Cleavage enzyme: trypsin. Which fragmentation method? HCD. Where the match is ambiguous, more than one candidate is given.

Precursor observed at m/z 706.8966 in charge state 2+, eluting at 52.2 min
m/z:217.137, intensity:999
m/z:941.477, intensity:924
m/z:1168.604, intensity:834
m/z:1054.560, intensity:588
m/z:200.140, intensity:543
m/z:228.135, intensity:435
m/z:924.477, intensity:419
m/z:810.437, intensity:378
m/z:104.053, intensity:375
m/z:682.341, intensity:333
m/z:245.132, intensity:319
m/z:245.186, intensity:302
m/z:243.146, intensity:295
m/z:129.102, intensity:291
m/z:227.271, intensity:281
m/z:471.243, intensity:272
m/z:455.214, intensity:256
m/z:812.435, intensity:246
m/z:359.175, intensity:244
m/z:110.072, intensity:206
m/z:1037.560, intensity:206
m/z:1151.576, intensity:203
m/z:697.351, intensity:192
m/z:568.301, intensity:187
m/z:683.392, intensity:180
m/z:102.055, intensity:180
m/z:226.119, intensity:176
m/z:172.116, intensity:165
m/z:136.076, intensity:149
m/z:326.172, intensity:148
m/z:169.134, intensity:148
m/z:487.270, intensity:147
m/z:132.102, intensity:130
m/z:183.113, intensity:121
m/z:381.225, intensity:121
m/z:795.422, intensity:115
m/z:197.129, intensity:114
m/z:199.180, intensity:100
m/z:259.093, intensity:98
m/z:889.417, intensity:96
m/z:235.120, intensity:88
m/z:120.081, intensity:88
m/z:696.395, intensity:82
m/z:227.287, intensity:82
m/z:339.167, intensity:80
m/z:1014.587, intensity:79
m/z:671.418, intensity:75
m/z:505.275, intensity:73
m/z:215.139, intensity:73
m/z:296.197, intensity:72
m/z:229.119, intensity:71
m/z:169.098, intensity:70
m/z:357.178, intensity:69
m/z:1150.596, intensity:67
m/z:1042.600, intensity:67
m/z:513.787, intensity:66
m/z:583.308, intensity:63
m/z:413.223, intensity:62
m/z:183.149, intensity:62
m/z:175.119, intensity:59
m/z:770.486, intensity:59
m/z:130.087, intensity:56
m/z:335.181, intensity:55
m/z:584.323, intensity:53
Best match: MLNKPVEELNII, near certain, 99%
Modified residues: none
Calculated monoisotopic mass: 1411.7745 Da
Precursor error: +2.9 ppm
Matched intensity: 67%
Bonds covered: 10 of 11
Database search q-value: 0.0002
Neutral mass: 1411.779 Da
Specificity: one end was not made by the enzyme
Fragment annotation:
217.14 → a2
941.48 → b8
1168.60 → b10
1054.56 → b9
200.14 → internal-LN-CO
228.14 → internal-LN
104.05 → immonium M
682.34 → internal-PVEELN
245.13 → b2
245.19 → y2
243.15 → internal-NK
471.24 → b8²⁺
455.21 → internal-PVEE
812.44 → b7
359.18 → b3
1151.58 → b10-NH3
568.30 → internal-PVEEL
683.39 → b6
102.06 → immonium E
326.17 → internal-PVE
169.13 → internal-PV-CO
487.27 → b4
132.10 → y1
197.13 → internal-PV
259.09 → internal-EE
339.17 → internal-ELN-H2O
229.12 → internal-VE
357.18 → internal-ELN
1150.60 → b10-H2O
584.32 → b5